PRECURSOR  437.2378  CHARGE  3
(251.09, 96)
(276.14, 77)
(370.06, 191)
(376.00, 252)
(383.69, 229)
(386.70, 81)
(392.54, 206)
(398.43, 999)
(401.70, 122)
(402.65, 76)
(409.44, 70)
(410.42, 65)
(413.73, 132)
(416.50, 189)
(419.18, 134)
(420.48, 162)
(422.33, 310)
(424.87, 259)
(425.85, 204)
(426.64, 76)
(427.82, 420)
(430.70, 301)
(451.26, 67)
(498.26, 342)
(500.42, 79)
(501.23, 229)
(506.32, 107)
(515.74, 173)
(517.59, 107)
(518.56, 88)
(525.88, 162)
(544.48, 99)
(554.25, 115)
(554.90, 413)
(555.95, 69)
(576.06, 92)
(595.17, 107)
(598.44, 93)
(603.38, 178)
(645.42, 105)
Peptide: NSLIESDLKYK - very likely, 95%
Theoretical neutral mass: 1308.6925 Da | Matched intensity: 18% | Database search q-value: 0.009 | Species: Mus musculus | Precursor neutral mass: 1308.692 Da
Identified fragments:
276.14 y4^2
498.26 y8^2
554.90 y9^2
598.44 y10^2
427.82 b8-H2O^2

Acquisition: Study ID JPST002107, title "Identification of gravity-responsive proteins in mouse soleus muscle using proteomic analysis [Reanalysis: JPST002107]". The sample under study is from Mus musculus. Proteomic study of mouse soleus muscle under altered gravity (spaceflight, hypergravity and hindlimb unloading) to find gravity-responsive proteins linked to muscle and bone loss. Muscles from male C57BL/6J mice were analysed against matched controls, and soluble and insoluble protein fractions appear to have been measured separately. Enzyme used for proteolysis: trypsin. The measurements used LTQ Orbitrap Elite as the mass spectrometer and CID for fragmentation. Low-resolution MS/MS; allow 0.5 m/z on fragment masses.